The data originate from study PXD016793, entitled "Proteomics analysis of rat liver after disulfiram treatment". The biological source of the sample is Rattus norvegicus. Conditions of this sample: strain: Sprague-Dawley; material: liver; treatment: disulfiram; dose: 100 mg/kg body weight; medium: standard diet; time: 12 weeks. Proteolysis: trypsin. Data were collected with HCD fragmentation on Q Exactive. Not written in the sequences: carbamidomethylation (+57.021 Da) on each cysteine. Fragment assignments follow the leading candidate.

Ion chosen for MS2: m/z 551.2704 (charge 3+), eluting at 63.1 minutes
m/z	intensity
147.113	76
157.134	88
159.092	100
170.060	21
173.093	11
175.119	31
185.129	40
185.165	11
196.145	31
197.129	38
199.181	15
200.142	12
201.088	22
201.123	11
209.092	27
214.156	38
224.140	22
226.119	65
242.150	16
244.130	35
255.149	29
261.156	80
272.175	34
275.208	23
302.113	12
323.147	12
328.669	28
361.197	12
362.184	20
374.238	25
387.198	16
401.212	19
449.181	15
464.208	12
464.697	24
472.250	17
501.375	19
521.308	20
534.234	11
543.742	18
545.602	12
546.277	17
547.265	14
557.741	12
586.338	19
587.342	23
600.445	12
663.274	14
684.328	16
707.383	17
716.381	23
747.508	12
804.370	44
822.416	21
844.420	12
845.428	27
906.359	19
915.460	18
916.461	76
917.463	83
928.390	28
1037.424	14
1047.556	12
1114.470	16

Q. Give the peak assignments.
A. 159.09: imm. W | 261.16: y2+ | 147.11: y1+ | 214.16: a2+ | 244.13: y2-NH3+ | 928.39: b8-NH3+ | 374.24: y3+ | 464.70: b8-NH3++ | 224.14: b2-H2O+ | 822.42: y6+ | 521.31: y4+ | 362.18: b3-NH3+ | 707.38: y5+ | 546.28: b5-H2O+ | 242.15: b2+ | 1114.47: b9-NH3+ | 684.33: b6-NH3+ | 449.18: int. DWF | 547.27: b5-NH3+ | 323.15: int. HGQ | 557.74: b9-NH3++ | 361.20: b3-H2O+ | 464.21: b8-H2O++

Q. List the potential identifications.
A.
  QLHGQHEDWFINK (confidence 0.99)
Probably mixed in: RTEM[Oxidation]ENEFVLIKK, charge 3, m/z 551.63; its peaks: 275.21: y2+ | 387.20: b3+ | 501.38: y4+ | 534.23: b4+ | 600.45: y5+ | 663.27: b5+ | 747.51: y6+ | 906.36: b7+